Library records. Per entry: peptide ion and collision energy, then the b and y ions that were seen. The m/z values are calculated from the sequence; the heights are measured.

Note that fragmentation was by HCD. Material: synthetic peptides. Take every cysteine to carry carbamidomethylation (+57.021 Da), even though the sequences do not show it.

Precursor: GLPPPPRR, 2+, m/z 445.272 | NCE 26
171.113 1 b2
175.119 3 y1
263.166 4 y4^2+
268.166 2 b3
311.693 8 y5^2+
360.219 100 y6^2+
525.326 6 y4
622.378 13 y5
715.425 1 b7
719.431 5 y6

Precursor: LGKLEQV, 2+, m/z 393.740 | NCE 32
118.086 100 y1
171.113 19 b2
246.145 19 y2
271.171 5 b5^2+
299.208 65 b3
335.200 5 b6^2+
375.187 8 y3
412.292 43 b4
488.271 6 y4
541.334 51 b5
616.366 18 y5
669.393 38 b6
673.388 100 y6

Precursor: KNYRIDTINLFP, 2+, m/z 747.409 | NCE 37
116.071 100 y1
263.139 45 y2
395.714 8 b6^2+
446.238 17 b7^2+
502.780 26 b8^2+
559.801 82 b9^2+
562.310 14 b4
616.343 17 b10^2+
675.394 5 b5
790.421 35 b6
891.468 19 b7
1004.552 32 b8
1118.595 90 b9
1231.679 27 b10
1378.748 7 b11